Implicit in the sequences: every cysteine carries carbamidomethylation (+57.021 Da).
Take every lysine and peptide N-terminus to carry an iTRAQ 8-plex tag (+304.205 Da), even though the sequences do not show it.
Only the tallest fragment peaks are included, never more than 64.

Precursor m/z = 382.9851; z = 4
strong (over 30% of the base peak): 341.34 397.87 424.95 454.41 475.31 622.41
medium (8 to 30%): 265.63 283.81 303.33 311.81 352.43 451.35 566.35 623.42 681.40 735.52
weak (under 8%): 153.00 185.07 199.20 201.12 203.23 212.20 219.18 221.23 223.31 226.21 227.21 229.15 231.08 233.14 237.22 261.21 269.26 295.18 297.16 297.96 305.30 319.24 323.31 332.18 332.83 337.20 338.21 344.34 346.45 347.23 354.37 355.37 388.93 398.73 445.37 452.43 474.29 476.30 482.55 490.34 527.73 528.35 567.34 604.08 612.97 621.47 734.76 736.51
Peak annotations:
451.35: y1+
226.21: y1++
566.35: y2+
283.81: y2++
681.40: y3+
341.34: y3++
397.87: y4++
454.41: y5++
475.31: b2+
622.41: b3+
311.81: b3++
735.52: b4+
424.95: b5++
452.43: y1+ isotope
476.30: b2+ isotope
567.34: y2+ isotope
623.42: b3+ isotope
736.51: b4+ isotope
Proposed peptide: GLFIIDDK (uncertain) / GLFLIDDK (uncertain)

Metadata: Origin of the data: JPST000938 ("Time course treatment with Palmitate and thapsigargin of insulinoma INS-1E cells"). Organism of origin: Rattus rattus. Experimental condition: material: INS-1E insulinoma cells; strain: INS-1E. Proteolytic enzyme: trypsin. Spectra from LTQ Orbitrap Velos, fragmentation method CID. Fragment m/z values are accurate only to about 0.5.